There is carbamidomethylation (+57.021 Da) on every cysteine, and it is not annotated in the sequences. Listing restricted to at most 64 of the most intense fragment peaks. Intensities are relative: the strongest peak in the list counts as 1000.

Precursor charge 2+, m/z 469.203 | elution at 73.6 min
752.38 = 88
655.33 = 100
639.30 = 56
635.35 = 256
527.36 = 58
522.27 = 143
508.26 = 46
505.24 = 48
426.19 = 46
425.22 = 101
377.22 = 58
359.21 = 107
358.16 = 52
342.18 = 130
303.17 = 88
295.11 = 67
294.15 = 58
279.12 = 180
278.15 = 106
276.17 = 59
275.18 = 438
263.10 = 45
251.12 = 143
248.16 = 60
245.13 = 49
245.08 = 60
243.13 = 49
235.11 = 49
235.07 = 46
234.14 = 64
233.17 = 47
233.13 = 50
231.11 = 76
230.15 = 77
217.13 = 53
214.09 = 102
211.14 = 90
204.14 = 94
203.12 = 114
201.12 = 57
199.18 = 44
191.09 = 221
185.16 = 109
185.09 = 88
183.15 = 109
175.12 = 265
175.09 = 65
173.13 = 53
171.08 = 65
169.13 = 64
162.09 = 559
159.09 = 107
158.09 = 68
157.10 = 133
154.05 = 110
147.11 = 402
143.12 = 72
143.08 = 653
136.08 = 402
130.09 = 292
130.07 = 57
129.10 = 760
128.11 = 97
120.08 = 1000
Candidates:
* SM(ox)FMFMK | weak
* SMFM(ox)FMK | very weak
Localization is not certain.
Assignments, assuming the first:
147.11: y1
278.15: y2
425.22: y3
235.07: b2
129.10: y1-H2O
130.09: y1-NH3
171.08: b2-CH4SO
426.19: internal FMF
120.08: immonium F

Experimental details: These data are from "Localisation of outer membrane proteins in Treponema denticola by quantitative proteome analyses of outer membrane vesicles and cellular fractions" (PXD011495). Species sampled: Treponema denticola ATCC 35405. The sample: strain: ATCC 35405. Digestion of the proteins employed trypsin. MS/MS on Q Exactive, fragmentation by HCD.